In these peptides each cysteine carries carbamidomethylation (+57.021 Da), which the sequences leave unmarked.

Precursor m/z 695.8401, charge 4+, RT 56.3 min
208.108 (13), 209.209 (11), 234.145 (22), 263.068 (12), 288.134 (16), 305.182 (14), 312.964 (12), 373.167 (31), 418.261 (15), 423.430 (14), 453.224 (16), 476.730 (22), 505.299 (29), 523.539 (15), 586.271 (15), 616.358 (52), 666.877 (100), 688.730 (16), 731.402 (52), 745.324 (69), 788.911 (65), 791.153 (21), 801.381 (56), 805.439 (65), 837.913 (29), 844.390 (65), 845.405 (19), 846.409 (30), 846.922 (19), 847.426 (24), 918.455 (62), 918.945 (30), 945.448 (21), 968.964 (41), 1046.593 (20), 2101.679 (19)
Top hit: (carb)-SKGHYEVTGSDDETGKLQGSGVSLASK
Assignment confidence: 0.99
Mods: carbamylation on the N-terminus
Chemical formula: C115H186N34O46
Matched intensity: 68%
Cleavages seen: 14 of 26
Protein: Neuroblast differentiation-associated protein AHNAK (AHNAK, Q09666)
Location: 5832-5858
Organism: Homo sapiens
Neutral mass: 2779.331 Da
Order taken from the database: S1-H4, Y5-E6, G9-D11, G15-K16, L17-Q18, G19-V22, S26-K27
Fragment ions: y2+ = 234.15, y3+ = 305.18, b6++ = 373.17, y4+ = 418.26, b4+ = 453.22, y5+ = 505.30, y13++ = 616.36, y14++ = 666.88, y15++ = 731.40, b6+ = 745.32, y16++ = 788.91, y9+ = 805.44, y17-NH3++ = 837.91, b7+ = 844.39, y19++ = 918.46, b8+ = 945.45, y20++ = 968.96, y11+ = 1046.59

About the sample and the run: Organism(s): Homo sapiens. Recorded for this sample: strain: LoVo. Cleaved with trypsin. The fragments were produced by HCD.